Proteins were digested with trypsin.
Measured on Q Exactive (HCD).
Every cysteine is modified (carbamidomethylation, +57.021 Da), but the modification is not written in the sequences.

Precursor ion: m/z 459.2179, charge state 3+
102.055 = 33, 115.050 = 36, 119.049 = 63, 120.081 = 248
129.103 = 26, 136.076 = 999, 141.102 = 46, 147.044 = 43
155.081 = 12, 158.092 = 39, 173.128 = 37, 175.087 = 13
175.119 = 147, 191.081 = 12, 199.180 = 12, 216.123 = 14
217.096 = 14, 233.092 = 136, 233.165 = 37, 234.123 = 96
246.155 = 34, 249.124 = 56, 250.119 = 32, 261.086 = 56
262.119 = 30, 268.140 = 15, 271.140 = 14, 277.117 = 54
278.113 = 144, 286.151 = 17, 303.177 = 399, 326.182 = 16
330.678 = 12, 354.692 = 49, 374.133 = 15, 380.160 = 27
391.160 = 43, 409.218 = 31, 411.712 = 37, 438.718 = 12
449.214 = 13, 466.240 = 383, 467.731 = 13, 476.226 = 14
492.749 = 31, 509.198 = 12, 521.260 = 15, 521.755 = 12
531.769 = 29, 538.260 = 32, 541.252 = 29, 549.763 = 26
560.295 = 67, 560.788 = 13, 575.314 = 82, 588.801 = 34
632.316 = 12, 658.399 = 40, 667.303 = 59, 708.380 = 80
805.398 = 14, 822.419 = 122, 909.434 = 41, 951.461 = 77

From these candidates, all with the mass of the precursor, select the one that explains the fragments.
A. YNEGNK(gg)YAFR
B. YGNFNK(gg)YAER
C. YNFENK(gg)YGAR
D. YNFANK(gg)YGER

YNFENK(gg)YGAR, listed as C.

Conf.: almost certain, 99%
Explained peaks:
175.119 → y1
246.155 → y2
303.177 → y3
466.240 → y4
708.380 → y5
354.692 → y5++
822.419 → y6
411.712 → y6++
951.461 → y7
549.763 → y8++
278.113 → b2
158.092 → y1-NH3
286.151 → y3-NH3
449.214 → y4-NH3
805.398 → y6-NH3
541.252 → y8-NH3++
261.086 → b2-NH3
250.119 → a2
234.123 → int NF-CO
249.124 → int FE-CO
262.119 → int NF
277.117 → int FE
391.160 → int NFE
102.055 → imm(E)
120.081 → imm(F)
136.076 → imm(Y)